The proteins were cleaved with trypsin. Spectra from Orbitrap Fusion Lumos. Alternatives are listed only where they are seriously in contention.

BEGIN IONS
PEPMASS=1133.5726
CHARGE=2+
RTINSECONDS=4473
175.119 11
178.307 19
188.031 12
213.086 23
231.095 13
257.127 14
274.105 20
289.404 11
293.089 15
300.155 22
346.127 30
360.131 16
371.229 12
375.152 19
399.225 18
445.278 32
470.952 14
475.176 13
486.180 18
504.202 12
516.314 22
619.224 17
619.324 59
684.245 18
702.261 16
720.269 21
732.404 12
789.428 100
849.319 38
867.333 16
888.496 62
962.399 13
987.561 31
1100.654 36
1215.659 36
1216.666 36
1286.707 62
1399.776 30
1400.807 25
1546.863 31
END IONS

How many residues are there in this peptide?
22 residues long.

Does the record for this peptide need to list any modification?
Modifications to report: none.

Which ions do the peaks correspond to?
b3 at 274.105, IAD internal at 300.155, TED internal at 346.127, CAGQ internal at 360.131, y3-17 at 371.229, b4 at 375.152, ADLV internal at 399.225, y4 at 445.278, b5-18 at 486.180, b5 at 504.202, y5 at 516.314, b6 at 619.224, y6 at 619.324, b7-18 at 702.261, b7 at 720.269, y7 at 732.404, y8 at 789.428, b8-18 at 849.319, b8 at 867.333, y9 at 888.496, b9-18 at 962.399, y10 at 987.561, y11 at 1100.654, y12 at 1215.659, y12 iso1 at 1216.666, y13 at 1286.707, y14 at 1399.776, y15 at 1546.863

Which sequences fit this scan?
SGETEDTFIADLVVGLCAGQIK
Match confidence: 99%

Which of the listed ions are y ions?
y4, y5, y6, y7, y8, y9, y10, y11, y12, y13, y14 and y15.

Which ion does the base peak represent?
What appears at m/z 789.428 is y8, namely the last 8 residues (GLCAGQIK), charge 1+.

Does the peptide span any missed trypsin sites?
No.